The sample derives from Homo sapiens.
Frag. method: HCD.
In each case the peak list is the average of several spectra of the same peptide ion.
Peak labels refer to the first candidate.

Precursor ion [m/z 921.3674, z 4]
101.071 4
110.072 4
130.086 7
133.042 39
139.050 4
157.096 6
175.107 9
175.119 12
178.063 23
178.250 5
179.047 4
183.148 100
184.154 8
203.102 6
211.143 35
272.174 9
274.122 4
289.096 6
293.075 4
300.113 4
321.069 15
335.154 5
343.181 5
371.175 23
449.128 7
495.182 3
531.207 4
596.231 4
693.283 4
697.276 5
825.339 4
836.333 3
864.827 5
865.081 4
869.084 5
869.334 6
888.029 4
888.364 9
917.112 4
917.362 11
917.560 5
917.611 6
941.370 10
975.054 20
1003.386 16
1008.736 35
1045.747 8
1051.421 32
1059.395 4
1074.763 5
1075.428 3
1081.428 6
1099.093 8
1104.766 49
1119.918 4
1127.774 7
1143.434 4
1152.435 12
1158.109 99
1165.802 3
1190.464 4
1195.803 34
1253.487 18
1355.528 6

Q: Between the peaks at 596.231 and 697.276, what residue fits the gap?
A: For a gap of 101.045, the match is threonine (T), with residue mass 101.048.

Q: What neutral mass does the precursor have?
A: Using (m/z − 1.00728) × 4, the mass is 3681.440 Da.

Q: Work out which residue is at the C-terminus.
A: Arginine, i.e. R.

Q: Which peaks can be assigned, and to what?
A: y1 +R (175.119); y2 +C(+57.02) (335.154); y3 +C(+57.02) (495.182); y4 +T (596.231); y5 +T (697.276); y6 +Q (825.339); y10 (1355.528); y12^2 +C(+57.02)R (836.333); y15^2 +SSC(+57.02) (1003.386); y17^2 +GV (1081.428); y20^2 +PSC(+57.02) (1253.487); y21^3 +R (888.029); y22^3 +C(+57.02) (941.370); y23^3 +T (975.054); y24^3 +T (1008.736); y25^3 +Q (1051.421); y26^3 +C(+57.02) (1104.766); y27^3 +C(+57.02) (1158.109); y28^3 +L (1195.803); b2 +PL (211.143); b3 +C(+57.02) (371.175); b4 +C(+57.02) (531.207); y18-H2O^2 (1152.435); a2 (183.148); a3 (343.181); precursor-NH3^4 (917.112); internal GV (157.096); internal TT-CO (175.107); internal TT (203.102); internal LC(+57.02) (274.122); internal C(+57.02)Q (289.096); internal C(+57.02)C(+57.02)-CO (293.075); internal C(+57.02)C(+57.02) (321.069); internal C(+57.02)C(+57.02)Q (449.128); imm(Q) (101.071); imm(C(cam)) (133.042); a2+i (184.154); y21^3+i (888.364); precursor-NH3^4+i (917.362); precursor-NH3^4+2i (917.611)

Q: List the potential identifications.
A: PLC(+57.02)C(+57.02)QTTC(+57.02)RPSC(+57.02)GVSSC(+57.02)C(+57.02)RPLC(+57.02)C(+57.02)QTTC(+57.02)C(+57.02)R (prob. 99%)

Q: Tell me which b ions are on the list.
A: b2, b3 and b4.

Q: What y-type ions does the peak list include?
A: y1, y2, y3, y4, y5, y6, y10, y12, y15, y17, y20, y21, y22, y23, y24, y25, y26, y27 and y28.

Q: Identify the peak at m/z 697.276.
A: That peak, m/z 697.276, is y5: the last 5 residues (TTCCR), charge 1+.